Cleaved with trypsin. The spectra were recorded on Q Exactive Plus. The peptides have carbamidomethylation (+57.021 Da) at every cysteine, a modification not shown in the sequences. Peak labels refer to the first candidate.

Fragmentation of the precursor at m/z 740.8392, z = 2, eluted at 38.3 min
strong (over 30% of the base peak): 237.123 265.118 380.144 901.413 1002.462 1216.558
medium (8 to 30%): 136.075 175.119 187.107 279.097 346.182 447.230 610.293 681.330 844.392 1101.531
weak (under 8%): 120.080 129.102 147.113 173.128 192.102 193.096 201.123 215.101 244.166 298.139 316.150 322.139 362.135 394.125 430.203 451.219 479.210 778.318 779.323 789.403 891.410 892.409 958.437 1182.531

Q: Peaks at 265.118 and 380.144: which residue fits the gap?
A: Observed 115.026, residue mass 115.027, matched to aspartate (D).

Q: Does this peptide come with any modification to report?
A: No, none.

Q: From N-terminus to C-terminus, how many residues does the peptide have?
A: Length: 14 residues.

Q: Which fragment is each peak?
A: y1 (175.119), y4 (346.182), y5 (447.230), y6 (610.293), y7 (681.330), y8 (844.392), y9 (901.413), y10 (1002.462), y11 (1101.531), y12 (1216.558), b2 (265.118), b3 (380.144), b4 (479.210), y5-NH3 (430.203), b3-H2O (362.135), a2 (237.123), a4 (451.219), internal VT-CO (173.128), internal DV-CO (187.107), internal VT (201.123), internal DV (215.101), internal YD (279.097), internal DVT-H2O (298.139), internal DVT (316.150), internal TGY (322.139), imm(Y) (136.075)

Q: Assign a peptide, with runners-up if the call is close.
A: TYDVTGYAYTGGGR (0.99)

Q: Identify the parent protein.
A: Nitrate reductase (Q5EZ46), residues 371 to 384.